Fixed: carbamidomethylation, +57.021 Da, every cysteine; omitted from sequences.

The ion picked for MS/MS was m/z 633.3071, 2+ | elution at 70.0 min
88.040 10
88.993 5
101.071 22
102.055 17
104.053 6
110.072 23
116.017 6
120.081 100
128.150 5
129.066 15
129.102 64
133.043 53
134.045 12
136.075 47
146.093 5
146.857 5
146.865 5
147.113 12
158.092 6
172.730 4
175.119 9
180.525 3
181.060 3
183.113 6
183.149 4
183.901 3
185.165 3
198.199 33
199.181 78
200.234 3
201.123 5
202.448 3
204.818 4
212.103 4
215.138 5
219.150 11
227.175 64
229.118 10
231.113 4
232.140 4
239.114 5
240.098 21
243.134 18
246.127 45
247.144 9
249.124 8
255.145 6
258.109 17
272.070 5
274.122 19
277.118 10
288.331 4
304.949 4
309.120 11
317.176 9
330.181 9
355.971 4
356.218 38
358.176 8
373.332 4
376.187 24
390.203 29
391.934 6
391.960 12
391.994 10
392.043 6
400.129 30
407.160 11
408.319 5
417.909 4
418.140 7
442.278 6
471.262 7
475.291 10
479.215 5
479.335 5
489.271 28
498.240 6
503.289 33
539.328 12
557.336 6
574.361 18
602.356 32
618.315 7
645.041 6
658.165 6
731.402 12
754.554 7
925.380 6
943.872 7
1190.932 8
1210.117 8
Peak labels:
* 120.081 = F immonium
* 199.181 = a2
* 227.175 = b2
* 133.043 = C(cam) immonium
* 356.218 = b3
* 503.289 = b4
* 602.356 = b5
* 400.129 = internal-EQC-H2O
* 390.203 = internal-LEF
* 489.271 = internal-LEFV
* 376.187 = internal-EFV
* 101.071 = Q immonium
* 574.361 = a5
* 102.055 = E immonium
* 134.045 = y1
* 731.402 = b6
* 407.160 = y3
* 475.291 = a4
* 88.040 = D immonium
* 229.118 = y2-H2O
* 358.176 = internal-EFV-H2O
* 418.140 = internal-EQC
Call: LLEFVEQCID
Conf.: secure
Modified residues: only the fixed ones | Chemical formula: C56H88N12O19S | Monoisotopic mass: 1264.6009 Da | Mass error: -1.0 ppm | Matched intensity: 49% | Bonds covered: 7 of 9 | Residues whose order the peaks leave open: C8-I9

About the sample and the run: Source organism: Schistosoma mansoni. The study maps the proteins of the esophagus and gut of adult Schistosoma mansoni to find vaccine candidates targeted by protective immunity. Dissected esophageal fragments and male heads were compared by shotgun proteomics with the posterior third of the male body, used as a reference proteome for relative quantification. Protease for the digest: trypsin.